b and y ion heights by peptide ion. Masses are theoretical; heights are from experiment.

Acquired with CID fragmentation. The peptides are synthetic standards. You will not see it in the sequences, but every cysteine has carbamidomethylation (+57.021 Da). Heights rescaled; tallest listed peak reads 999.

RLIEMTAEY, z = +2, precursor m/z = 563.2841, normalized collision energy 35
182.081	330	y1
270.192	10	b2
311.124	150	y2
372.707	10	b6²⁺
382.161	80	y3
383.277	90	b3
408.226	180	b7²⁺
472.747	639	b8²⁺
483.209	120	y4
512.319	80	b4
614.249	50	y5
643.360	190	b5
743.292	60	y6
744.407	220	b6
815.444	589	b7
856.376	20	y7
944.487	999	b8

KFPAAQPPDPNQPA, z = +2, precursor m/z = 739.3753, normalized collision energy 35
276.171	20	b2
315.166	10	y3
444.261	10	b4
515.298	80	b5
526.262	160	y5
582.296	10	b11²⁺
643.356	699	b6
646.325	340	b12²⁺
694.852	90	b13²⁺
835.394	999	y8
837.462	20	b8
952.489	250	b9
963.453	70	y9
1034.490	20	y10
1163.584	40	b11
1202.580	110	y12
1291.643	330	b12

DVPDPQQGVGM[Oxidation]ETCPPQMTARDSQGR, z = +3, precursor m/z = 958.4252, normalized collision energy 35
672.328	500	y12²⁺
969.417	333	y17²⁺
1047.462	500	y19²⁺
1224.047	832	y22²⁺
1330.087	999	y24²⁺

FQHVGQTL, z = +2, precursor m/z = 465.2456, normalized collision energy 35
233.150	629	y2
276.134	185	b2
349.174	37	b6²⁺
391.711	148	y7²⁺
399.698	962	b7²⁺
413.193	407	b3
418.230	74	y4
512.262	444	b4
517.298	222	y5
569.283	111	b5
654.357	222	y6
697.342	999	b6
782.416	37	y7
798.389	407	b7

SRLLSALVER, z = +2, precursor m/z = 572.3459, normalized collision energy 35
175.119	270	y1
244.140	170	b2
279.174	20	b5²⁺
294.179	10	y5²⁺
304.162	80	y2
314.692	30	b6²⁺
357.224	100	b3
371.235	60	b7²⁺
394.237	10	y7²⁺
403.230	110	y3
420.769	20	b8²⁺
450.779	20	y8²⁺
470.309	100	b4
485.290	40	b9²⁺
516.314	230	y4
528.830	120	y9²⁺
557.341	529	b5
587.351	240	y5
628.378	180	b6
674.383	779	y6
741.462	539	b7
787.467	619	y7
840.530	519	b8
900.551	929	y8
969.573	999	b9

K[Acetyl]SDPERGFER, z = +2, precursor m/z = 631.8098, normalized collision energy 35
332.680	30	y5²⁺
373.172	20	b3
445.728	999	y7²⁺
503.241	20	y8²⁺
508.251	40	y4
599.267	20	b5
664.353	20	y5
755.368	10	b6
890.448	20	y7
1088.501	50	b9

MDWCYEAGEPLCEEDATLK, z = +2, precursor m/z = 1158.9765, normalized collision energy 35
432.282	30	y4
433.154	20	b3
547.309	20	y5
593.185	30	b4
676.351	30	y6
681.316	10	y12²⁺
756.248	40	b5
805.394	40	y7
885.291	70	b6
942.903	20	y16²⁺
956.328	160	b7
965.424	100	y8
1013.349	80	b8
1035.943	90	y17²⁺
1078.509	20	y9
1142.392	380	b9
1175.561	999	y10
1304.604	120	y11
1352.529	50	b11
1361.625	400	y12
1432.662	250	y13
1512.559	20	b12
1561.705	100	y14
1641.602	10	b13
1724.768	50	y15
1885.671	10	b15